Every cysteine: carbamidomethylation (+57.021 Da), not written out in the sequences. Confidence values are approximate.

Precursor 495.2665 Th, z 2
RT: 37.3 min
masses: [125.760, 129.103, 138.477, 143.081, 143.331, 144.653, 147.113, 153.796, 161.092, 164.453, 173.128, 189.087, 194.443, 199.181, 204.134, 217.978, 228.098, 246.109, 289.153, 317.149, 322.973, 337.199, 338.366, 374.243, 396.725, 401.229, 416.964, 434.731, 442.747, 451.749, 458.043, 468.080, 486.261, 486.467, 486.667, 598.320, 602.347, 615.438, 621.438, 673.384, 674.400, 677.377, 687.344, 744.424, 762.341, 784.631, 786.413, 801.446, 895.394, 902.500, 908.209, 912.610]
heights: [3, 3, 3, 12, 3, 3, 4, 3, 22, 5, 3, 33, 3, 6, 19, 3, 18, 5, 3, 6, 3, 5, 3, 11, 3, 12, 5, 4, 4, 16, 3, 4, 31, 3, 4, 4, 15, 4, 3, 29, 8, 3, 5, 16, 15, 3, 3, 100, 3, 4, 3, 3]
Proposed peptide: STGAAK(succ)AVGK 0.90
Molecular formula: C41H72N12O16
Matched intensity: 76%
Bond coverage: 9 of 9
Neutral mass: 988.518 Da
Termini: one end was not made by the enzyme
Residues whose order the peaks leave open: none
Peak labels: 129.103 y1-H2O, 143.081 AA internal, 147.113 y1, 161.092 a2, 189.087 b2, 204.134 y2, 228.098 b3-H2O, 246.109 b3, 289.153 a4, 317.149 b4, 337.199 y6++, 374.243 y4, 401.229 y8++, 442.747 y9-H2O++, 451.749 y9++, 486.261 precursor-H2O++, 602.347 y5, 673.384 y6, 687.344 b7, 744.424 y7, 786.413 b8, 801.446 y8, 902.500 y9

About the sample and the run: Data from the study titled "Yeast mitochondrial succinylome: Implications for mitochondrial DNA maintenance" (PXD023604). Organism(s): Saccharomyces cerevisiae. Experimental condition: material: mitochondria (mitoplasts); genotype: wild type; extract: anti-succinyllysine enrichment. Cleaved with trypsin. Setup: LTQ Orbitrap Elite, HCD.